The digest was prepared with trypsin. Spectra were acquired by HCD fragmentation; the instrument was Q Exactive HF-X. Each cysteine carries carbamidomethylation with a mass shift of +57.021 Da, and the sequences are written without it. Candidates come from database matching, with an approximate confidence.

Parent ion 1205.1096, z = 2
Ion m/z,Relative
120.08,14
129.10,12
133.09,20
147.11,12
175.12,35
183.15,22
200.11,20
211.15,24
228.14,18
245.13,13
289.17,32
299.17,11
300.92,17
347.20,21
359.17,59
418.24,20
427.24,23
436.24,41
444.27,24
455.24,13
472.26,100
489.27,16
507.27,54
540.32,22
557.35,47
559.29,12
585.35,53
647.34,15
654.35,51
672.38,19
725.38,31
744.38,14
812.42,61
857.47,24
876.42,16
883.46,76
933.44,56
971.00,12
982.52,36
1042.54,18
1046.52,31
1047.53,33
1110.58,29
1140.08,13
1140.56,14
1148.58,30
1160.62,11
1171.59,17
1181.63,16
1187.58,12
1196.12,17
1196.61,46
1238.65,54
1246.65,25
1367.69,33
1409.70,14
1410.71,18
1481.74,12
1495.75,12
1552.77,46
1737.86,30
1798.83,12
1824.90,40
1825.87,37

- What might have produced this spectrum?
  {"IPFNISGQGQEGAQVASAFAFNR": "90%"}

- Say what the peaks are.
  175.12 [y1]; 289.17 [y2]; 436.24 [y3]; 507.27 [y4]; 654.35 [y5]; 725.38 [y6]; 812.42 [y7]; 883.46 [y8]; 982.52 [y9]; 1110.58 [y10]; 1181.63 [y11]; 1238.65 [y12]; 1367.69 [y13]; 1495.75 [y14]; 1552.77 [y15]; 1737.86 [y17]; 1824.90 [y18]; 1148.58 [y22^2+]; 211.15 [b2]; 472.26 [b4]; 585.35 [b5]; 672.38 [b6]; 857.47 [b8]; 1042.54 [b10]; 1171.59 [b11]; 455.24 [b4-NH3]; 1409.70 [b14-H2O]; 183.15 [a2]; 444.27 [a4]; 557.35 [a5]; 1196.12 [parent-H2O^2+]; 1196.61 [parent-NH3^2+]; 200.11 [int AQ]; 228.14 [int NI]; 245.13 [int PF]; 299.17 [int AQV]; 359.17 [int PFN]; 559.29 [int PFNIS]; 120.08 [immonium F]; 1410.71 [b14-H2O iso1]